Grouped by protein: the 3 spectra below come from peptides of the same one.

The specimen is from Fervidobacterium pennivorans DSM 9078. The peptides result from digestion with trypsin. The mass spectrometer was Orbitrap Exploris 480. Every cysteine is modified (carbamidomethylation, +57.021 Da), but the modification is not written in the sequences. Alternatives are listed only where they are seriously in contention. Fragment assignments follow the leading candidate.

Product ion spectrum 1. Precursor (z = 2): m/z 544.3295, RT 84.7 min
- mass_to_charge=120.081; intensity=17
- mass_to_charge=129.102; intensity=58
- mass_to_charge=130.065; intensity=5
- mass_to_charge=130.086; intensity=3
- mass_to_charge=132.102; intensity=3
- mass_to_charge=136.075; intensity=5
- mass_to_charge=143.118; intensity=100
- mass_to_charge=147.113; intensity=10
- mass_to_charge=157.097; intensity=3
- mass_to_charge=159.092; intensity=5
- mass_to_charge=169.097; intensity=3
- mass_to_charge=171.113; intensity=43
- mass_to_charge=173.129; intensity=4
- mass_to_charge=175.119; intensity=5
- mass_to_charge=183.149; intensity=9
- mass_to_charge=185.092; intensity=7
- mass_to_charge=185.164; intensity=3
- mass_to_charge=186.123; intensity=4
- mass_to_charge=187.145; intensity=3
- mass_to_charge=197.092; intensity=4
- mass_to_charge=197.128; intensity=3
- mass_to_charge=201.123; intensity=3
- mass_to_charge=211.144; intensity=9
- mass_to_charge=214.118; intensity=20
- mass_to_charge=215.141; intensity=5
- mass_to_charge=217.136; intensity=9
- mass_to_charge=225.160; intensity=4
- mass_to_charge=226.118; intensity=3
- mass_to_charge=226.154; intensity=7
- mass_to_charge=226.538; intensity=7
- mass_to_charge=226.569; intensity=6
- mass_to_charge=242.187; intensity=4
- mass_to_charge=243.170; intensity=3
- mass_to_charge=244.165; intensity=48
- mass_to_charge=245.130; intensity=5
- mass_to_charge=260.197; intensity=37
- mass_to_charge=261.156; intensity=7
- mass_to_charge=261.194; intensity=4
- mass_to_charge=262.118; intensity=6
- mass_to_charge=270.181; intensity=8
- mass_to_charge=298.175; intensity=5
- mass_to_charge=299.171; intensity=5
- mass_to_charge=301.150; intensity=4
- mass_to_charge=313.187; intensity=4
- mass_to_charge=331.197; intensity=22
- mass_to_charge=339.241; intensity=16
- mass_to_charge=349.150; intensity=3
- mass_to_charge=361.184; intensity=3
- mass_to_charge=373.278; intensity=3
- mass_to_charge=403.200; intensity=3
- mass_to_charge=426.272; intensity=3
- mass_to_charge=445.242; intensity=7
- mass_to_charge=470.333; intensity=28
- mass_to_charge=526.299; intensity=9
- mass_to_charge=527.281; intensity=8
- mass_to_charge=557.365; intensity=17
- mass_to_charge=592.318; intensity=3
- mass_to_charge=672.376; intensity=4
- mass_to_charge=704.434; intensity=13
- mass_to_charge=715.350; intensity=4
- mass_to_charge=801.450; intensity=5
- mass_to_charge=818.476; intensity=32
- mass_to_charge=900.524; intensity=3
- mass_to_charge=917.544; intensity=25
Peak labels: y1 +L at 132.102 | y2 +K at 260.197 | y3 +I at 373.278 | y4 +P at 470.333 | y5 +S at 557.365 | y6 +F at 704.434 | y7 +N at 818.476 | y8 +V at 917.544 | b2 +GI at 171.113 | b3 +V at 270.181 | y2-17 at 243.170 | y7-17 at 801.450 | y8-17 at 900.524 | a2 at 143.118 | a3 at 242.187 | internal SP-28 at 157.097 | internal PI-28 at 183.149 | internal SP at 185.092 | internal VN-28 at 186.123 | internal PI at 211.144 | internal VN at 214.118 | internal NF at 262.118 | internal SPI at 298.175 | internal PIK at 339.241 | internal NFS at 349.150 | internal VNF at 361.184 | internal SPIK at 426.272 | internal FSPI at 445.242 | imm. F at 120.081
Putative peptide: GIVNFSPIKL
Match probability: 0.99
Could also be: none

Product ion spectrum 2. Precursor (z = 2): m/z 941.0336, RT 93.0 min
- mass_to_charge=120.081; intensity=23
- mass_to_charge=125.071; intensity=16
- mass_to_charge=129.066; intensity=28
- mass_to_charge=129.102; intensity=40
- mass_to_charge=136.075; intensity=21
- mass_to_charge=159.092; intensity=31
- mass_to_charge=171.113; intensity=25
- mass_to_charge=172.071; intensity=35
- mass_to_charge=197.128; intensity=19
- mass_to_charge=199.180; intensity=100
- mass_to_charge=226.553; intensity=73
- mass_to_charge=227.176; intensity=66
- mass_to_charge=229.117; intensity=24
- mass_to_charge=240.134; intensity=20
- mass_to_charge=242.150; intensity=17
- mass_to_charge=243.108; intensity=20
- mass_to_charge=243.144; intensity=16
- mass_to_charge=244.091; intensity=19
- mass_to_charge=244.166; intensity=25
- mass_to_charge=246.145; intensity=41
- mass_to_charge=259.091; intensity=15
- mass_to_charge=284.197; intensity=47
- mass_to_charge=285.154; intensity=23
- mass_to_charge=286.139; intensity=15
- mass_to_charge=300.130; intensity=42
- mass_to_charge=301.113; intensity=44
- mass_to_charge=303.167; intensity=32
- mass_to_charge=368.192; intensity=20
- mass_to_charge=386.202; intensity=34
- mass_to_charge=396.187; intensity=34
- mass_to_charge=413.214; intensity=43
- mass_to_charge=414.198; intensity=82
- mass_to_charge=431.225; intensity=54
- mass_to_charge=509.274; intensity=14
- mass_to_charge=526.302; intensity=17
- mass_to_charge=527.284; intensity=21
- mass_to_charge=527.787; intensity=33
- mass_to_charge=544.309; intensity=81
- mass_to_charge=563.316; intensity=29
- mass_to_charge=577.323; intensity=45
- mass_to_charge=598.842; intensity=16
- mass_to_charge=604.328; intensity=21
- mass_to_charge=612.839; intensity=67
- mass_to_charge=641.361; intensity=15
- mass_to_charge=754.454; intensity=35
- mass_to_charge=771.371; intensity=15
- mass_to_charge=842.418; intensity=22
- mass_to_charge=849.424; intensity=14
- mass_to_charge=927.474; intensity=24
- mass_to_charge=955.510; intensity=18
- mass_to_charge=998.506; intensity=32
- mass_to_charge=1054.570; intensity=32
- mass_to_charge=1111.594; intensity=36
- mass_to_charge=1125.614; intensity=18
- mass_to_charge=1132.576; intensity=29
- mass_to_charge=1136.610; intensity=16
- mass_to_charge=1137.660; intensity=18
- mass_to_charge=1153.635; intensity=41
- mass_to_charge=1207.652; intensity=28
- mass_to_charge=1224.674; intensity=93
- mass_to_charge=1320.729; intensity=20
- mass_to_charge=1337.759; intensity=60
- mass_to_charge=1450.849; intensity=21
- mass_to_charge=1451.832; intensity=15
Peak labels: y2 +NL at 246.145 | y3 +G at 303.167 | y5 +GA at 431.225 | y6 +I at 544.309 | b2 +II at 227.176 | b3 +G at 284.197 | b7 at 754.454 | b9 +WN at 1054.570 | b9^2+ at 527.787 | b10 +V at 1153.635 | b10^2+ at 577.323 | b11 +A at 1224.674 | b11^2+ at 612.839 | b12 +I at 1337.759 | b13 +I at 1450.849 | y2-17 at 229.117 | y3-18 at 285.154 | y3-17 at 286.139 | y5-17 at 414.198 | y6-17 at 527.284 | b10-17 at 1136.610 | b11-17 at 1207.652 | b11-17^2+ at 604.328 | b12-17 at 1320.729 | a2 at 199.180 | internal GA at 129.066 | internal IG at 171.113 | internal GN at 172.071 | internal IGA at 242.150 | internal AGN at 243.108 | internal NK at 243.144 | internal GAGN at 300.130 | imm. W at 159.092
Putative peptide: IIGVNKEWNVAIIGAGNL
Match probability: 0.99
Could also be: none

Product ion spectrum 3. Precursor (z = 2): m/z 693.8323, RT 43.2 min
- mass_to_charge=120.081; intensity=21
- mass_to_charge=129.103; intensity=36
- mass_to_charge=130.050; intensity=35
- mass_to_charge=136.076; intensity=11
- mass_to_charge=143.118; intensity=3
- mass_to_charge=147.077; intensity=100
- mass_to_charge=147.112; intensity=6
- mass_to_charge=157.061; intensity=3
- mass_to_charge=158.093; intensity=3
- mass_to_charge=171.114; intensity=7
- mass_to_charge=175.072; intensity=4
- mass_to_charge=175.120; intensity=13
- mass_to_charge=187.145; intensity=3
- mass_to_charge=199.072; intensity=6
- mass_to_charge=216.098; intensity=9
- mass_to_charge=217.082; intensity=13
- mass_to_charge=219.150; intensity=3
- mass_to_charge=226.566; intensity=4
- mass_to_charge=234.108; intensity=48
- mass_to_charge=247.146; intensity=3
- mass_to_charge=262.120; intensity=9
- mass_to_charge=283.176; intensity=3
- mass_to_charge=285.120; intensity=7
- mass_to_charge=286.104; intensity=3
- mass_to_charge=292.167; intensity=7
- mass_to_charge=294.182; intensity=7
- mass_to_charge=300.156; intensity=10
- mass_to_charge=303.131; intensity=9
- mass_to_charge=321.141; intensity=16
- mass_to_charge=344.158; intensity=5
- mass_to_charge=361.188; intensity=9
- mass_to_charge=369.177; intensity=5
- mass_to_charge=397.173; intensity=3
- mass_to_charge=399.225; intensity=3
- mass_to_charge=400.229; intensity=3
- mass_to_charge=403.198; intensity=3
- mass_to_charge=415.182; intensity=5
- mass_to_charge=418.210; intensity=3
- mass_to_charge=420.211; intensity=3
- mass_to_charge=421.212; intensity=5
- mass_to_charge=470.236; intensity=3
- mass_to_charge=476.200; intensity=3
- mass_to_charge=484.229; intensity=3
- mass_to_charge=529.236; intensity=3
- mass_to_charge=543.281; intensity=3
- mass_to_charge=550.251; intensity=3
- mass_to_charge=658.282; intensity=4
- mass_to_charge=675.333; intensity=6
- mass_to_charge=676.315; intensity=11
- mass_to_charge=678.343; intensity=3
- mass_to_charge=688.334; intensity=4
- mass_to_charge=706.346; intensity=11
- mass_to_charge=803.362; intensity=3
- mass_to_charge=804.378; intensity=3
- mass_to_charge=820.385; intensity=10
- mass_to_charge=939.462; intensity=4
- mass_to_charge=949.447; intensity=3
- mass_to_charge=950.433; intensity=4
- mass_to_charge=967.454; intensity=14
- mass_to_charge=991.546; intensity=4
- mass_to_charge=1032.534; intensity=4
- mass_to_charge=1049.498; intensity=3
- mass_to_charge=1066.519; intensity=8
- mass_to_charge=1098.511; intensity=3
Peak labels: y1 +Q at 147.077 | y2 +S at 234.108 | y3 +S at 321.141 | y4 +V at 420.211 | b2 +YK at 292.167 | b3 +E at 421.212 | b4 +E at 550.251 | b6 +GV at 706.346 | b7 +N at 820.385 | b8 +F at 967.454 | b8^2+ at 484.229 | b9 +V at 1066.519 | y1-17 at 130.050 | y2-18 at 216.098 | y2-17 at 217.082 | y3-18 at 303.131 | b3-18 at 403.198 | b6-18 at 688.334 | b7-17 at 803.362 | b8-18 at 949.447 | b8-17 at 950.433 | b9-17 at 1049.498 | a6 at 678.343 | a8 at 939.462 | internal SS-18 at 157.061 | internal SS at 175.072 | internal FV-28 at 219.150 | internal FV at 247.146 | internal NF at 262.120 | internal VNF at 361.188 | internal EEGV at 415.182 | internal GVNF at 418.210 | imm. F at 120.081 | imm. Y at 136.076
Putative peptide: YKEEGVNFVSSQ
Match probability: 0.98
Could also be: none

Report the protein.
Redox-sensing transcriptional repressor Rex (rex, H9UBS4).

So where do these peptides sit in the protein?
YKEEGVNFVSSQ (21-32), IIGVNKEWNVAIIGAGNL (74-91), GIVNFSPIKL (169-178).

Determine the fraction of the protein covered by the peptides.
The peptides cover 40 of the 214 residues, i.e. 19%.